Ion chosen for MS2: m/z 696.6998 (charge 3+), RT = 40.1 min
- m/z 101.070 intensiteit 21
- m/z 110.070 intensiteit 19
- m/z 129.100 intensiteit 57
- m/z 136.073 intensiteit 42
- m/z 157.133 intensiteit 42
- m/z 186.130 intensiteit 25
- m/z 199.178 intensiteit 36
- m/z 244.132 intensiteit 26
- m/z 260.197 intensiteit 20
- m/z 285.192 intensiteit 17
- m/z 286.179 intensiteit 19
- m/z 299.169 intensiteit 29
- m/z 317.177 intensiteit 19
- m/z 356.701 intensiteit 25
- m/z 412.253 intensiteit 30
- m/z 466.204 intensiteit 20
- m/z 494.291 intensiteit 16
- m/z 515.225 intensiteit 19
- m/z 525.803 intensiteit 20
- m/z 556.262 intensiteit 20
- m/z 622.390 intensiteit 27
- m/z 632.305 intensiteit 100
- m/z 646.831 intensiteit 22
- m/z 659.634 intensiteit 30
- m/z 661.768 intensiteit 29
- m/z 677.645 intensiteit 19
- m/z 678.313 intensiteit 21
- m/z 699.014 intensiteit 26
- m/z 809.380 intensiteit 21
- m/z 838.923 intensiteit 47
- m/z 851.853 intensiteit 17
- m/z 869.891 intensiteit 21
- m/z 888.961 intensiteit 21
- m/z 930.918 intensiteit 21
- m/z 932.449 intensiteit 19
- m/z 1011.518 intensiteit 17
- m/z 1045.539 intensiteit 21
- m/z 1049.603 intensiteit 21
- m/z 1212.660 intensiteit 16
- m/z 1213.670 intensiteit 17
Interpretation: AIGAVPLIQGEYMIPC[Carbamidomethyl]EKV
Confidence in the match: leaning
Other candidates: nothing close
Neutral mass: 2087.078 Da
Peak assignments:
101.070: imm(Q)
136.073: imm(Y)
157.133: a2
299.169: int. IQG
412.253: b5
515.225: int. PC[Carbamidomethyl]EK
622.390: b7
632.305: y5
838.923: y14²⁺
1049.603: b11
1212.660: b12
1213.670: b12 M+1

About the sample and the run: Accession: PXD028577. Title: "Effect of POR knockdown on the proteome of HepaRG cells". Sample: Homo sapiens. Sample details: strain: HepaRG; material: differentiated HepaRG cells. The enzyme used for digestion was trypsin. Acquisition was done on 6550 iFunnel Q-TOF LC/MS.